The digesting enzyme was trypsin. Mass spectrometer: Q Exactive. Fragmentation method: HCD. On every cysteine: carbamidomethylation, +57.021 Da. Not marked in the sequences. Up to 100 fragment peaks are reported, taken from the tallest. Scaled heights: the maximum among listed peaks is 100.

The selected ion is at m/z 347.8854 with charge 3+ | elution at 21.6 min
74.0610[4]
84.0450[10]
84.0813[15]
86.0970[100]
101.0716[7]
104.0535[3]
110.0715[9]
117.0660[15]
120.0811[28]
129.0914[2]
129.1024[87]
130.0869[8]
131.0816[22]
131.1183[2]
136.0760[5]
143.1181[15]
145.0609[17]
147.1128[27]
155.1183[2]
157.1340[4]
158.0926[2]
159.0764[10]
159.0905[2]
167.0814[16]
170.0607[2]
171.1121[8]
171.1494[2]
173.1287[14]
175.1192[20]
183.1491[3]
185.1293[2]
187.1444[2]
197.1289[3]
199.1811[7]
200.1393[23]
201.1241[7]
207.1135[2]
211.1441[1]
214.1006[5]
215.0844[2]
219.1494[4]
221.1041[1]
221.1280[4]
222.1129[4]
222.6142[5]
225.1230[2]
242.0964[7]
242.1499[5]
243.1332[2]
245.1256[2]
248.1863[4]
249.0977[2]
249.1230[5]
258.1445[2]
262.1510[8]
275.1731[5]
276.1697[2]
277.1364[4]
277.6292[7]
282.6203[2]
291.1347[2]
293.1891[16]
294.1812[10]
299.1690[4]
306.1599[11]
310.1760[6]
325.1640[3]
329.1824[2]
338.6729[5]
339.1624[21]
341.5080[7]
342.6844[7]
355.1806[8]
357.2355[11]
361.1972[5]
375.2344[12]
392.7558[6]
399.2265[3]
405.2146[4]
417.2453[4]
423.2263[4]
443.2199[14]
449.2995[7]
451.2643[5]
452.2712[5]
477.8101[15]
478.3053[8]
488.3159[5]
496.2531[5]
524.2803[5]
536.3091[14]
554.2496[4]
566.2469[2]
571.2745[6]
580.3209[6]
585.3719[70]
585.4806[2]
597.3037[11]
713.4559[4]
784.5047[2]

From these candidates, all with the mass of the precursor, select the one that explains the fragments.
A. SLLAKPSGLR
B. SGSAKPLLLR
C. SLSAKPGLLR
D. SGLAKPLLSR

The answer is D, SGLAKPLLSR.

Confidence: confident
Ions assigned:
- 175.1192: y1
- 262.1510: y2
- 375.2344: y3
- 488.3159: y4
- 585.3719: y5
- 293.1891: y5^2
- 357.2355: y6^2
- 784.5047: y7
- 392.7558: y7^2
- 449.2995: y8^2
- 477.8101: y9^2
- 145.0609: b2
- 258.1445: b3
- 329.1824: b4
- 158.0926: y1-17
- 245.1256: y2-17
- 117.0660: a2
- 242.1499: internal GLA
- 84.0813: immonium K-17
- 86.0970: immonium L/I